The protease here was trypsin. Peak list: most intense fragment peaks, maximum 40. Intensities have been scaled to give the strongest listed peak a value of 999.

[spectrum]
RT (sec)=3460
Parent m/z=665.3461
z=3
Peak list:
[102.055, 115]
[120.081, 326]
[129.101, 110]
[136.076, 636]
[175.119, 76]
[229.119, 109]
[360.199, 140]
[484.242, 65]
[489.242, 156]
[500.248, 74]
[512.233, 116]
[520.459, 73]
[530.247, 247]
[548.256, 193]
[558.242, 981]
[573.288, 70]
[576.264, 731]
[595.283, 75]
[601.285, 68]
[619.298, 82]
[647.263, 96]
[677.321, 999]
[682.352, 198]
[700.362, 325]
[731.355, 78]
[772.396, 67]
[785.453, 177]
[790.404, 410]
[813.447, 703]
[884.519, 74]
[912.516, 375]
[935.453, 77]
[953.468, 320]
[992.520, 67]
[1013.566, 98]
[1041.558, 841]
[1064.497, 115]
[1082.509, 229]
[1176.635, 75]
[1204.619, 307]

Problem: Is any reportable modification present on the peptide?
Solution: The answer is no.

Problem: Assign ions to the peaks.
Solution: 175.119 y1 +R; 360.199 y3 +AN; 489.242 y4 +E; 677.321 y6 +TS; 790.404 y7 +L; 953.468 y8 +Y; 1082.509 y9 +E; 500.248 b4; 700.362 b6 +IS; 813.447 b7 +I; 912.516 b8 +V; 1041.558 b9 +E; 1204.619 b10 +Y; 772.396 y7-H2O; 935.453 y8-H2O; 1064.497 y9-H2O; 682.352 b6-H2O; 785.453 a7; 884.519 a8; 1013.566 a9; 229.119 int. DI; 102.055 immonium E; 136.076 immonium Y

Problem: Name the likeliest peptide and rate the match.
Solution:
  IRDDISIVEYLTSEANR - secure, 99%

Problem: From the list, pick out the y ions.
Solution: y1, y3, y4, y6, y7, y8 and y9.

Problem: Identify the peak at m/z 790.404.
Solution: The identity of the m/z 790.404 peak is y7: the last 7 residues (LTSEANR), charge 1+.

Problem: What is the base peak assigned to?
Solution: The peak at m/z 677.321 is assigned to y6, which represents the last 6 residues (TSEANR), charge 1+.